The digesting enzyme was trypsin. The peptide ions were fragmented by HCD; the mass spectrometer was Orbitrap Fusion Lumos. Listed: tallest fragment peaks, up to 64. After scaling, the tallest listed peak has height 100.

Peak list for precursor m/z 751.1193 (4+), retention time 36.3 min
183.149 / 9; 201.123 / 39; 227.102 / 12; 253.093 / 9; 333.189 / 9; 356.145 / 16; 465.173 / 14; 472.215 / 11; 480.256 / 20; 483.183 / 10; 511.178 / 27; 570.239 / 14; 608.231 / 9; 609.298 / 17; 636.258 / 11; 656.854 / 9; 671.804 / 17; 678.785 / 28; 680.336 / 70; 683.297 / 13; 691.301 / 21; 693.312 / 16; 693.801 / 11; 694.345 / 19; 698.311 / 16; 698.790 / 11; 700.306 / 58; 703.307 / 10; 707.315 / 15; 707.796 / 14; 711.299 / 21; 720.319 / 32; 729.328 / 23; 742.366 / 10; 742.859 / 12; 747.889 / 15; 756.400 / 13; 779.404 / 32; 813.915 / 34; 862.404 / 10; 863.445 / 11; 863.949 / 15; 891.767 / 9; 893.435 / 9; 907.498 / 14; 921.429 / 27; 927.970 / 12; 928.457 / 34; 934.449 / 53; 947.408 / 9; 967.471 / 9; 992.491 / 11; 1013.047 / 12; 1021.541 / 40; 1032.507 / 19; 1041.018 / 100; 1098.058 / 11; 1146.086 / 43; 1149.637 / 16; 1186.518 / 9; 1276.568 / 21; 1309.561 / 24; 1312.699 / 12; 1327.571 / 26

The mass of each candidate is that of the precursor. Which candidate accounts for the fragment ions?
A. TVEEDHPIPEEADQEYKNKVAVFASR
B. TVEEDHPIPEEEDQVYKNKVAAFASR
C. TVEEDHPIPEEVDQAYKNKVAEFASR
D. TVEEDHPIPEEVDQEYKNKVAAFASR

Answer: C
Matched b and y ions: 15 for A, 16 for B, 24 for C and 17 for D.

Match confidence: confident, 99%
Matched peaks:
333.189: y3 +ASR
480.256: y4 +F
609.298: y5 +E
680.336: y6 +A
779.404: y7 +V
907.498: y8 +K
1021.541: y9 +N
1149.637: y10 +K
1312.699: y11 +Y
656.854: y11^2+
756.400: y13^2+ +QA
813.915: y14^2+ +D
863.445: y15^2+ +V
927.970: y16^2+ +E
992.491: y17^2+ +E
1041.018: y18^2+ +P
694.345: y18^3+
1146.086: y20^2+ +PI
934.449: y24^3+
967.471: y25^3+ +V
201.123: b2 +TV
711.299: b6
921.429: b8 +PI
1276.568: b11 +PEE
747.889: y13-NH3^2+
1032.507: y18-NH3^2+
683.297: a6
893.435: a8
227.102: internal PE
253.093: internal DH
356.145: internal PEE
511.178: internal EEDH
570.239: internal PEEVD
863.949: y15^2+ iso1